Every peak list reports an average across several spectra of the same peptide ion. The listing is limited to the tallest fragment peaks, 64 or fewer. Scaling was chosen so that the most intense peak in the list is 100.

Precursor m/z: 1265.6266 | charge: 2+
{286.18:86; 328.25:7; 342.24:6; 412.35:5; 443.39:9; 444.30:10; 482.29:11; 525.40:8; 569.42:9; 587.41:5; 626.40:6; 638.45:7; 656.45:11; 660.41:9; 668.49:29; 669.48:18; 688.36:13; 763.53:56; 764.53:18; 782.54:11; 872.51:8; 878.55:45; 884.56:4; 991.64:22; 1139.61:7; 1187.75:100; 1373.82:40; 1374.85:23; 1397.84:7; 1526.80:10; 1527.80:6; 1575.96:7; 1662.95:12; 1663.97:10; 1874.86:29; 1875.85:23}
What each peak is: b3 = 286.18; y4 = 482.29; b6 = 569.42; b7-H2O = 638.45; b7 = 656.45; y7 = 763.53; y7 iso1 = 764.53; y8 = 878.55; y9 = 991.64; b12-H2O = 1139.61; y11 = 1187.75; y12 = 1373.82; y12 iso1 = 1374.85; y14 = 1575.96; y15 = 1662.95; y15 iso1 = 1663.97; y17 = 1874.86; y17 iso1 = 1875.85
Peptide matches: {"DAVILGSPDSSDWPVIDALPSYGR": "90%"}
Mods: none; Molecular formula: C113H172N28O38; Calculated mass: 2529.2387 Da; Explained intensity: 75%

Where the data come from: The sample under study is from Zea mays. Tandem mass spectra were obtained by HCD. Low-resolution MS/MS; allow 0.5 m/z on fragment masses.